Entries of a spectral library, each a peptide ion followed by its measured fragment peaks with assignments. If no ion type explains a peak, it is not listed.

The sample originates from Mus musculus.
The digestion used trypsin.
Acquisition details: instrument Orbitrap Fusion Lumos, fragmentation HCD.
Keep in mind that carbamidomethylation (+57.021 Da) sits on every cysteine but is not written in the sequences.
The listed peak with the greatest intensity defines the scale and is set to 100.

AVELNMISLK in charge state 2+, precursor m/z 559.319
129.102; 24 <y1-H2O>
130.086; 3 <y1-NH3>
143.118; 100 <a2>
147.113; 13 <y1>
171.113; 40 <b2>
201.123; 8 <IS internal>
229.118; 4 <VE internal>
300.155; 17 <b3>
339.167; 9 <ELN-H2O internal>
347.229; 35 <y3>
357.178; 8 <ELN internal>
359.178; 7 <LNM internal>
460.314; 11 <y4>
488.216; 8 <ELNM internal>
591.356; 12 <y5>
705.394; 27 <y6>
818.480; 32 <y7>
929.512; 10 <y8-H2O>
947.521; 56 <y8>
Posterior probability: 99%

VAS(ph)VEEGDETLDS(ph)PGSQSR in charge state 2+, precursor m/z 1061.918
171.113; 8 <b2>
175.120; 9 <y1>
240.134; 49 <b3-H3PO4>
259.094; 5 <EE internal>
262.151; 13 <y2>
338.111; 12 <b3>
339.203; 19 <b4-H3PO4>
390.213; 13 <y3>
431.144; 5 <EEGD internal>
468.247; 16 <b5-H3PO4>
477.245; 9 <y4>
534.261; 9 <y5>
597.288; 7 <b6-H3PO4>
631.316; 100 <y6>
654.321; 6 <b7-H3PO4>
700.338; 24 <y7-H3PO4>
780.314; 7 <y7-H2O>
798.322; 16 <y7>
815.366; 35 <y8-H3PO4>
913.346; 12 <y8>
928.450; 20 <y9-H3PO4>
1026.421; 7 <y9>
1029.494; 18 <y10-H3PO4>
1127.456; 7 <y10>
1158.535; 17 <y11-H3PO4>
1273.584; 7 <y12-H3PO4>
1330.585; 18 <y13-H3PO4>
1428.551; 11 <y13>
1459.621; 12 <y14-H3PO4>
1588.664; 12 <y15-H3PO4>
Posterior probability: 99%